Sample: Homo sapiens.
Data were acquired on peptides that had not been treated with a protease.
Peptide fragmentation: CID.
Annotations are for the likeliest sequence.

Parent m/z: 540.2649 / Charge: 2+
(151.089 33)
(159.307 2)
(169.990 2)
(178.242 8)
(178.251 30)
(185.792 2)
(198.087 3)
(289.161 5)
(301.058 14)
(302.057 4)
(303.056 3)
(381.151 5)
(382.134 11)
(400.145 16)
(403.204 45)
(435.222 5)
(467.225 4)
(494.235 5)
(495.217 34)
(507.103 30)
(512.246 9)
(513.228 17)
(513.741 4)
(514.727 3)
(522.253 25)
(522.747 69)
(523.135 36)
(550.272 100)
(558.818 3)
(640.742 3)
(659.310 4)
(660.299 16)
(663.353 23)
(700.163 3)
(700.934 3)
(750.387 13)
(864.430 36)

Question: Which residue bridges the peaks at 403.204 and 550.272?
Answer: Spacing 147.068 -> phenylalanine (F), residue mass 147.068.

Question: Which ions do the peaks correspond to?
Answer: b2-H2O 198.087, y2 289.161, b4-NH3 400.145, y3 403.204, y8-H2O²⁺ 467.225, b5-H2O 512.246, b5-NH3 513.228, y4 550.272, b6-H2O 659.310, b6-NH3 660.299, y5 663.353, y6 750.387, y7 864.430

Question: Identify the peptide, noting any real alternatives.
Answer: QSNSLFNNR
Estimated confidence: 99%
Other contenders: -

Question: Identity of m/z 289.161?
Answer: The ion y2 accounts for m/z 289.161: the last 2 residues (NR), charge 1+.

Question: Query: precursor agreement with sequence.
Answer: m/z calculated: 540.2651. Resulting error: -0.3 ppm.

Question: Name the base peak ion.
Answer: The peak at m/z 550.272 comes from y4, that is, the last 4 residues (FNNR), charge 1+.

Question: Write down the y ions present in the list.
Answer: y2, y3, y4, y5, y6 and y7.